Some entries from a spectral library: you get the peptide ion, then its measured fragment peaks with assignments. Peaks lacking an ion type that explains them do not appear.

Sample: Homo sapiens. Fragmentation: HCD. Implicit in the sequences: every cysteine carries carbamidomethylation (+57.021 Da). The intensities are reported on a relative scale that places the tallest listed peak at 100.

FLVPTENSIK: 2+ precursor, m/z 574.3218
#1 MZ=120.081|INT=19.1 F immonium
#2 MZ=129.102|INT=21.4 y1-H2O
#3 MZ=130.086|INT=9.1 y1-NH3
#4 MZ=147.113|INT=16.1 y1
#5 MZ=171.113|INT=5.9 int. PT-CO
#6 MZ=199.107|INT=4.9 int. PT
#7 MZ=201.123|INT=9.4 int. SI
#8 MZ=233.165|INT=100.0 a2
#9 MZ=260.197|INT=5.3 y2
#10 MZ=261.160|INT=70.4 b2
#11 MZ=310.139|INT=3.4 int. PTE-H2O
#12 MZ=328.150|INT=4.9 int. PTE
#13 MZ=347.228|INT=4.1 y3
#14 MZ=394.711|INT=21.3 y7^2
#15 MZ=442.193|INT=8.6 int. PTEN
#16 MZ=461.271|INT=8.2 y4
#17 MZ=529.224|INT=9.4 int. PTENS
#18 MZ=590.312|INT=9.4 y5
#19 MZ=642.309|INT=3.9 int. PTENSI
#20 MZ=691.361|INT=16.9 y6
#21 MZ=770.406|INT=5.4 y7-H2O
#22 MZ=771.388|INT=3.7 y7-NH3
#23 MZ=788.414|INT=76.1 y7
#24 MZ=887.483|INT=20.5 y8
Match probability: 99%

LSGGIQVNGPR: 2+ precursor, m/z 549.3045
#1 MZ=173.128|INT=23.1 a2
#2 MZ=175.118|INT=5.1 y1
#3 MZ=183.113|INT=4.5 b2-H2O
#4 MZ=200.139|INT=6.1 int. QV-CO
#5 MZ=201.123|INT=17.7 b2
#6 MZ=202.082|INT=6.3 int. SGG
#7 MZ=228.133|INT=6.9 int. QV
#8 MZ=240.133|INT=6.1 b3-H2O
#9 MZ=255.145|INT=6.2 y2-NH3
#10 MZ=272.170|INT=16.9 y2
#11 MZ=287.172|INT=22.1 a4
#12 MZ=297.156|INT=4.1 b4-H2O
#13 MZ=315.166|INT=24.8 b4
#14 MZ=329.193|INT=19.7 y3
#15 MZ=335.686|INT=4.1 y6^2
#16 MZ=426.208|INT=3.8 y4-NH3
#17 MZ=443.234|INT=35.5 y4
#18 MZ=525.273|INT=5.4 y5-NH3
#19 MZ=542.303|INT=40.5 y5
#20 MZ=653.340|INT=14.3 y6-NH3
#21 MZ=670.361|INT=100.0 y6
#22 MZ=783.437|INT=6.7 y7
#23 MZ=840.462|INT=23.4 y8
#24 MZ=897.487|INT=81.1 y9
#25 MZ=984.528|INT=61.4 y10
Match probability: 99%

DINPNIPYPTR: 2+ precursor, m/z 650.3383
#1 MZ=175.119|INT=9.0 y1
#2 MZ=200.139|INT=5.0 int. IN-CO
#3 MZ=201.123|INT=46.9 a2
#4 MZ=212.103|INT=31.2 int. NP
#5 MZ=228.133|INT=3.8 int. IN
#6 MZ=229.118|INT=14.0 b2
#7 MZ=325.187|INT=12.6 int. INP
#8 MZ=326.140|INT=3.5 b3-NH3
#9 MZ=343.160|INT=9.2 b3
#10 MZ=373.218|INT=9.3 y3
#11 MZ=422.201|INT=3.3 b4-H2O
#12 MZ=479.257|INT=8.0 y8^2
#13 MZ=527.778|INT=3.3 y9-NH3^2
#14 MZ=536.287|INT=5.2 y4
#15 MZ=633.335|INT=100.0 y5
#16 MZ=667.333|INT=4.8 b6
#17 MZ=746.422|INT=14.5 y6
#18 MZ=860.466|INT=8.6 y7
#19 MZ=957.513|INT=72.1 y8
#20 MZ=1071.563|INT=16.9 y9
#21 MZ=1072.561|INT=20.1 y9 M+1
Match probability: 99%